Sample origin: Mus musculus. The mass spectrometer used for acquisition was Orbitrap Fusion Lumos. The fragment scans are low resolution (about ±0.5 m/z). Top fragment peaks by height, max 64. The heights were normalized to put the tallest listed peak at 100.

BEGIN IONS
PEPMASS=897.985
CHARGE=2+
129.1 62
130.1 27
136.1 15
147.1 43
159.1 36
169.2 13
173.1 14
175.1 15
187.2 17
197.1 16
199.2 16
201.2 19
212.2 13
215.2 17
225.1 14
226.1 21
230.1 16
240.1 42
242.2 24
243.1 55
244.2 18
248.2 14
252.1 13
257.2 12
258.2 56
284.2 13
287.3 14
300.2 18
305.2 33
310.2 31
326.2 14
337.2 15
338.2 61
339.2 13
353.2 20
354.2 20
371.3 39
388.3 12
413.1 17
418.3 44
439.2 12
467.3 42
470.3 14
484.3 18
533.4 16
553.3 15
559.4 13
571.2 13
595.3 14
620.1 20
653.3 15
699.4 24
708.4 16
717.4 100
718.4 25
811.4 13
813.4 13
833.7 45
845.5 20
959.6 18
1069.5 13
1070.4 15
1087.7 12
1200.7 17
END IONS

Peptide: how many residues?
It has 16 residues.

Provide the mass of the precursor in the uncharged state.
The neutral mass is 1793.955 Da, from (m/z − 1.00728) × 2.

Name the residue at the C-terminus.
Residue: lysine (K).

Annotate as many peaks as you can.
147.1: y(1); 248.2: y(2); 305.2: y(3); 418.3: y(4); 533.4: y(5); 717.4: y(7); 845.5: y(8); 959.6: y(9); 1087.7: y(10); 1200.7: y(11); 225.1: b(2); 338.2: b(3); 467.3: b(4); 595.3: b(5); 708.4: b(6); 129.1: y(1)-H2O; 230.1: y(2)-H2O; 699.4: y(7)-H2O; 197.1: a(2); 310.2: a(3); 439.2: a(4); 718.4: y(7) isotope

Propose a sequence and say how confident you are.
- (-18.01)-ELIEQLQNKPSDLGTK [99%]